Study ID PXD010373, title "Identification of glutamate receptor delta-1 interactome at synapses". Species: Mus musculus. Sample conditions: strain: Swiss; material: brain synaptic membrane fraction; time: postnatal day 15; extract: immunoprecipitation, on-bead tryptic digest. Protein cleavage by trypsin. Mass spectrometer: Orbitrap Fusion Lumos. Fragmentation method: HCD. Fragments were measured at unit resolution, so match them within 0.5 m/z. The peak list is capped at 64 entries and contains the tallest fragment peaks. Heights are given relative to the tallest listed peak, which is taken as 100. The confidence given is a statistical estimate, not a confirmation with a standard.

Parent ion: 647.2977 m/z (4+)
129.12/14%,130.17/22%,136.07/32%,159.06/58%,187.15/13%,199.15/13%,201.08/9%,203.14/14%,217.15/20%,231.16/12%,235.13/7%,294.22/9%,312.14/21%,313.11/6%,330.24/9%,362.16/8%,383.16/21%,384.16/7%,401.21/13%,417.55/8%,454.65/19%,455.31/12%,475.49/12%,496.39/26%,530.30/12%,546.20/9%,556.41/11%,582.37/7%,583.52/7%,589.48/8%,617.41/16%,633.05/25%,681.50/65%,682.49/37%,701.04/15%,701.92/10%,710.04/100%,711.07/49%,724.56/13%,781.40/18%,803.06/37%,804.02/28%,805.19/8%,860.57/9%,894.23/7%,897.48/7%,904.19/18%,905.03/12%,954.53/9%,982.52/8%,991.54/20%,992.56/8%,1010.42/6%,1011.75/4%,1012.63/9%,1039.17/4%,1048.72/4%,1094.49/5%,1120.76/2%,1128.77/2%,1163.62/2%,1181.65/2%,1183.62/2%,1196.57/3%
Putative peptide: ESLAYSESDWGPSLDDYDRRPK
Assignment confidence: 0.99
Molecular formula: C112H164N30O41; Error: -2.1 ppm; Intensity explained: 56%; Backbone bonds with an ion: 12 of 21; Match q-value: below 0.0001; From protein: Serine/threonine-protein kinase PAK 5 (Pak5, Q8C015); Protein positions: 248-269; Species: Mus musculus
Fragment assignments: {"129.12": "y1-H2O", "130.17": "y1-NH3", "136.07": "imm Y", "159.06": "imm W", "199.15": "b2-H2O", "217.15": "b2", "312.14": "b3-H2O", "330.24": "b3", "383.16": "b4-H2O or y3-NH3", "401.21": "b4", "454.65": "y11+++", "475.49": "y7++", "546.20": "b5-H2O", "556.41": "y4", "589.48": "y9++", "633.05": "y10++", "681.50": "y11++", "701.04": "y12-H2O++", "710.04": "y12++", "803.06": "y13++", "860.57": "y14++", "904.19": "y15++", "982.52": "b9"}